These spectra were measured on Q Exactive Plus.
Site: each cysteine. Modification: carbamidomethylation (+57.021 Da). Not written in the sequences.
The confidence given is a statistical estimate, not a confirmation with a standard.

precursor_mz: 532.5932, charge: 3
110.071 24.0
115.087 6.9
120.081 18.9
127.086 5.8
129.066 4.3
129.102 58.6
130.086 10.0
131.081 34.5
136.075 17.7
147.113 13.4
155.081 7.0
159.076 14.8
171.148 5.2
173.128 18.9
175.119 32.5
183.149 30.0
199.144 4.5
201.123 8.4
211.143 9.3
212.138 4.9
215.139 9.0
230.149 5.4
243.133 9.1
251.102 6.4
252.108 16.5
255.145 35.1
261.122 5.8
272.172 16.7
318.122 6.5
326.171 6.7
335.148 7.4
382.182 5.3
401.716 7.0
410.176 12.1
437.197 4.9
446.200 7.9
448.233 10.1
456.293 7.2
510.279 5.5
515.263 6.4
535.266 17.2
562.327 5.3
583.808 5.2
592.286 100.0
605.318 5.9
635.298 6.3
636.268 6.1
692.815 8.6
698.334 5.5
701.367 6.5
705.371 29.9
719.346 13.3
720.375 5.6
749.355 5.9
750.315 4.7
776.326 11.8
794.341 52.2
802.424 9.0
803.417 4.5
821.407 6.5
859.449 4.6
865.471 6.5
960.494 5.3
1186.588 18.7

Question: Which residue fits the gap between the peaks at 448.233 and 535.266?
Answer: The distance between the peaks is 87.033, which fits the residue mass of serine (S), 87.032.

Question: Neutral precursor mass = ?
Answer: Mass (neutral) 1594.758 Da, computed as (m/z − 1.00728) × 3.

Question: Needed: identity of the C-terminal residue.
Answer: Arginine, i.e. R.

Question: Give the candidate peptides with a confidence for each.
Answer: SAGGHPETGPLGSLCR, 0.99

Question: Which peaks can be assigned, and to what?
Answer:
110.071,imm. H
127.086,internal GP-CO
129.066,internal AG
131.081,a2
155.081,internal GP
159.076,b2
173.128,internal SL-CO
175.119,y1
183.149,internal PL-CO
201.123,internal SL
211.143,internal PL
252.108,internal GGH
318.122,y2-NH3
335.148,y2
382.182,a5
401.716,y7++
410.176,b5
437.197,b10-H2O++
446.200,b10++
448.233,y3
535.266,y4
592.286,y5
636.268,b7
705.371,y6
719.346,y14++
776.326,b9-H2O
794.341,b9
802.424,y7
803.417,y7 M+1
859.449,y8
960.494,y9
1186.588,y11

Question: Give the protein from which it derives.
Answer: Protein PIMREG (Pimreg, Q8BFY7), residues 31 to 46.

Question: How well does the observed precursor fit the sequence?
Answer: Calculated m/z: 532.5913; error: +3.5 ppm.

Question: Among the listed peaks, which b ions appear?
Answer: b2, b5, b7, b9 and b10.